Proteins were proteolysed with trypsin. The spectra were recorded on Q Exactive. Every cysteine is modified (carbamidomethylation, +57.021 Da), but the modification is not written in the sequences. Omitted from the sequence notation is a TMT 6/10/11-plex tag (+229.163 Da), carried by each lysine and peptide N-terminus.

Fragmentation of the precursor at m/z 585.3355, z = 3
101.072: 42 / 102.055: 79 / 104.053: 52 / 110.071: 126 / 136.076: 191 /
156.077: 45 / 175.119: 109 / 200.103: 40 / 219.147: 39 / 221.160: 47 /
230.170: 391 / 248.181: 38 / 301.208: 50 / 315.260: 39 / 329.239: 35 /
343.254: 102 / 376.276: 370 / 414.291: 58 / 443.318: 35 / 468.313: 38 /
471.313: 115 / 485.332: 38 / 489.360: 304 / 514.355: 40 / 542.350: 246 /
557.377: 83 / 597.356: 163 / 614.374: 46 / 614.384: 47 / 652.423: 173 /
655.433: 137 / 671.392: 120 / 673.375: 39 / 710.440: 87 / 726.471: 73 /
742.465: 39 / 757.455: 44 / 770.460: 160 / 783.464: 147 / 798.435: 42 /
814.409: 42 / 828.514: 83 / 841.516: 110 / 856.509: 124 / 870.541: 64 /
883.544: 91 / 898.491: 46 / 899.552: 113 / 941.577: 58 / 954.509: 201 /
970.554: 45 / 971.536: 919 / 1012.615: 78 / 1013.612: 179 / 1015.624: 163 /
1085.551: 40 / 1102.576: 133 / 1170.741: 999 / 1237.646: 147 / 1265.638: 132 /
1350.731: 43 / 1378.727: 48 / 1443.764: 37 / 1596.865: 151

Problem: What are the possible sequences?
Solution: VRELEDMYLK 99%

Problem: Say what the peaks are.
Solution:
* 102.055 = imm E
* 104.053 = imm M
* 136.076 = imm Y
* 230.170 = intact tag
* 329.239 = b1
* 376.276 = y1
* 468.313 = b2-17
* 489.360 = y2
* 597.356 = b3-17
* 614.384 = b3
* 652.423 = y3
* 710.440 = b4-17
* 783.464 = y4
* 828.514 = a5
* 856.509 = b5
* 898.491 = y5
* 954.509 = b6-17
* 971.536 = b6
* 1085.551 = b7-17
* 1102.576 = b7
* 1237.646 = a8
* 1265.638 = b8
* 1350.731 = a9
* 1378.727 = b9